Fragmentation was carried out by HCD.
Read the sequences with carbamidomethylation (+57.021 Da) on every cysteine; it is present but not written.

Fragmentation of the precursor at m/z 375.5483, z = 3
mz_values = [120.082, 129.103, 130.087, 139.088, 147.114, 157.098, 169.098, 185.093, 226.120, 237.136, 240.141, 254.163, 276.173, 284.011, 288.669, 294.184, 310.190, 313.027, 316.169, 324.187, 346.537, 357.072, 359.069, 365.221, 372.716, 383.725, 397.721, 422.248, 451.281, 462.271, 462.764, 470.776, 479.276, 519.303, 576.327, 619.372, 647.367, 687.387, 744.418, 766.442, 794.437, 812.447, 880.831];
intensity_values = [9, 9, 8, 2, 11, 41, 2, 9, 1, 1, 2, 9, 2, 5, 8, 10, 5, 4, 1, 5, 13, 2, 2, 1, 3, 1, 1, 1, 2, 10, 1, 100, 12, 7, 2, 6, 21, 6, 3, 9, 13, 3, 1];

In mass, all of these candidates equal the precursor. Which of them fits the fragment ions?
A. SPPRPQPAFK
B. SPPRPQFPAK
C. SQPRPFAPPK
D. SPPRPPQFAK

It is A, SPPRPQPAFK. Count of matched b and y ions: 9 for A, 7 for B, 2 for C and 7 for D.

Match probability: 99%
Assignments:
ion	m/z
immonium F	120.082
y1-H2O	129.103
y1-NH3	130.087
y1	147.114
a2	157.098
internal PA	169.098
b2	185.093
internal PQ	226.120
internal PR	254.163
y2-H2O	276.173
y2	294.184
internal PAF	316.169
y9+++	346.537
y3	365.221
y7++	422.248
y4	462.271
y8++	470.776
internal PRPQ	479.276
y9++	519.303
internal PPRPQ	576.327
internal PRPQPA	647.367
y6	687.387